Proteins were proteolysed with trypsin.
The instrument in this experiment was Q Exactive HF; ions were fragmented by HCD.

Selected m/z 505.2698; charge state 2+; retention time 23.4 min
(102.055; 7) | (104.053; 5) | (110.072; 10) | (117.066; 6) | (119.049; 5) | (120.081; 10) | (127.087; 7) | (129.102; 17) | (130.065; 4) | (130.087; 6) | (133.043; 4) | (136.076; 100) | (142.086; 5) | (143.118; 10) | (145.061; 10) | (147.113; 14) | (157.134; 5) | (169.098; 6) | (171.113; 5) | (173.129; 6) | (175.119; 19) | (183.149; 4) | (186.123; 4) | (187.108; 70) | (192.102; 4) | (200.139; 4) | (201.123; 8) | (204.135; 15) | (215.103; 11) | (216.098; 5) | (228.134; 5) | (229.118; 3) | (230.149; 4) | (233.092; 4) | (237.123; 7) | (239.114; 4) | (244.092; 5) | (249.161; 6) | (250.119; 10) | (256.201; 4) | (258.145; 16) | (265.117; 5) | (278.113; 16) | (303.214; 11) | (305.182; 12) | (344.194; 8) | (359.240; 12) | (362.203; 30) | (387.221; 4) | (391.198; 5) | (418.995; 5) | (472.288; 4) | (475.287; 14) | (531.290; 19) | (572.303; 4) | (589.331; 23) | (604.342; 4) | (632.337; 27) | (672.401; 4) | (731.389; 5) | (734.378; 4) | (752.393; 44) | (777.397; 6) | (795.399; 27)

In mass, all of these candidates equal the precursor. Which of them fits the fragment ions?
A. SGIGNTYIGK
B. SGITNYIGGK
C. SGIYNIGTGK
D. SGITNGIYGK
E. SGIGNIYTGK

Pick C, SGIYNIGTGK. b and y ions matched to peaks: 5 for A, 5 for B, 9 for C, 5 for D and 6 for E.

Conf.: very strong
Assignments:
| m/z | ion |
|---|---|
| 117.066 | a2 |
| 129.102 | y1-H2O |
| 130.087 | y1-NH3 |
| 136.076 | immonium Y |
| 143.118 | internal-GI-CO |
| 145.061 | b2 |
| 147.113 | y1 |
| 171.113 | internal-GI |
| 186.123 | y2-H2O |
| 187.108 | y2-NH3 |
| 200.139 | internal-NI-CO |
| 204.135 | y2 |
| 216.098 | internal-GTG |
| 228.134 | internal-NI |
| 230.149 | a3 |
| 250.119 | internal-YN-CO |
| 258.145 | b3 |
| 278.113 | internal-YN |
| 305.182 | y3 |
| 344.194 | y4-H2O |
| 362.203 | y4 |
| 391.198 | internal-IYN |
| 475.287 | y5 |
| 572.303 | y6-NH3 |
| 589.331 | y6 |
| 734.378 | y7-H2O |
| 752.393 | y7 |